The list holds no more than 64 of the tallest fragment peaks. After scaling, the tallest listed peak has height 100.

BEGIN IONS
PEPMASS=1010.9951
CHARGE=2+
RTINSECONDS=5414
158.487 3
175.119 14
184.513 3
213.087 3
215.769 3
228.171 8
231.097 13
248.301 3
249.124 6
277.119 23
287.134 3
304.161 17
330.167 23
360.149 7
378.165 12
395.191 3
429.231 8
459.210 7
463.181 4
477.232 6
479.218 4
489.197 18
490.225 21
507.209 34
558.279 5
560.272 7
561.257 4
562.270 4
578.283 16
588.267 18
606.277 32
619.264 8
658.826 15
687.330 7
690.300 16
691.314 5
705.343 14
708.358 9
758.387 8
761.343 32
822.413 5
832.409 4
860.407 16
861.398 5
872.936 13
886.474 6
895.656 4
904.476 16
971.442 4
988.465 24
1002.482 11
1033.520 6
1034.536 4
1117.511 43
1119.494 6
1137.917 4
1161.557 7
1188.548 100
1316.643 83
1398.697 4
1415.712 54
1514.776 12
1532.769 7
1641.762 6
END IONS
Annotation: y_1 at 175.12; internal ET-H2O at 213.09; internal VK at 228.17; internal ET at 231.10; a_2 at 249.12; b_2 at 277.12; y_2-NH3 at 287.13; y_2 at 304.16; internal TEV at 330.17; b_3 at 378.17; internal TEVV at 429.23; internal ETEV at 459.21; b_4-H2O at 489.20; y_4 at 490.23; b_4 at 507.21; a_5 at 578.28; b_5-H2O at 588.27; b_5 at 606.28; y_5 at 619.26; y_12++ at 658.83; b_6-H2O at 687.33; y_6 at 690.30; b_6 at 705.34; y_13++ at 708.36; y_7 at 761.34; y_15++ at 822.41; y_8 at 860.41; y_16++ at 872.94; b_8-H2O at 886.47; b_8 at 904.48; y_9-NH3 at 971.44; y_9 at 988.47; parent-NH3++ at 1002.48; b_9 at 1033.52; y_10 at 1117.51; y_11 at 1188.55; y_12 at 1316.64; y_13-NH3 at 1398.70; y_13 at 1415.71; y_14 at 1514.78
Sequence: FETEVVKAEQVAAEGEER
P(correct): 99%
Modifications: none
Calculated mass: 2019.9749 Da
Precursor error: +0.4 ppm
Bonds covered: 15 of 17
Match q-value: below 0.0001
Precursor neutral mass: 2019.976 Da
Residues whose order the peaks leave open: F1-E2, G15-E16

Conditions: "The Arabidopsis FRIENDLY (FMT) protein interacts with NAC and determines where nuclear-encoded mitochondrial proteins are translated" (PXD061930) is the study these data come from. Material from Arabidopsis thaliana was analysed. Recorded for this sample: material: seedlings; time: 8 days growth, 6 h biotin labelling; medium: liquid medium; extract: streptavidin-purified biotinylated proteins, on-bead trypsin digest. Peptides were generated by digestion with trypsin. Source instrument: Q Exactive Plus.